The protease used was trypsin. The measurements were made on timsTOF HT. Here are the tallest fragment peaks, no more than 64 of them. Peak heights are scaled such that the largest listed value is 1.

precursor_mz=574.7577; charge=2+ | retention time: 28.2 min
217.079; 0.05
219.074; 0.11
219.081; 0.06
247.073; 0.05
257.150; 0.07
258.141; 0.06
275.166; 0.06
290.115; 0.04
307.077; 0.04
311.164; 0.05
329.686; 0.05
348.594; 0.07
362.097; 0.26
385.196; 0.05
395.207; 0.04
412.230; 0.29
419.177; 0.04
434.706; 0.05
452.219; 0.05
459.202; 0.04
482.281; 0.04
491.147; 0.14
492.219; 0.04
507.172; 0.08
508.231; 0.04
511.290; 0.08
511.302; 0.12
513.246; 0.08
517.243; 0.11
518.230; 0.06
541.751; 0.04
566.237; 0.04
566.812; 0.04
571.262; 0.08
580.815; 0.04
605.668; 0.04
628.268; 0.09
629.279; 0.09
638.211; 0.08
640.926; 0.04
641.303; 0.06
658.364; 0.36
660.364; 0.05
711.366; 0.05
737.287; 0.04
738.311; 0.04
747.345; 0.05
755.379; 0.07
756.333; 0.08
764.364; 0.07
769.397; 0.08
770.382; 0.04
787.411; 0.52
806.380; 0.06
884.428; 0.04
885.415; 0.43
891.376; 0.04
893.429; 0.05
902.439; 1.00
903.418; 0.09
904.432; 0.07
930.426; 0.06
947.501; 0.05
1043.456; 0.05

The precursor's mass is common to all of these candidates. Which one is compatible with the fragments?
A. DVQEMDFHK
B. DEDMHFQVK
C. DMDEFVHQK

DMDEFVHQK (C). Count of matched b and y ions: 1 for A, 6 for B and 13 for C.

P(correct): 0.99
Peaks accounted for: 275.17 is y2; 412.23 is y3; 511.30 is y4; 658.36 is y5; 329.69 is y5 2+; 787.41 is y6; 902.44 is y7; 517.24 is y8 2+; 247.07 is b2; 362.10 is b3; 491.15 is b4; 638.21 is b5; 737.29 is b6; 258.14 is y2-NH3; 395.21 is y3-NH3; 769.40 is y6-H2O; 770.38 is y6-NH3; 385.20 is y6-H2O 2+; 884.43 is y7-H2O; 885.42 is y7-NH3; 508.23 is y8-H2O 2+; 219.08 is a2; 566.24 is prec-NH3 2+; 513.25 is int(EFVH)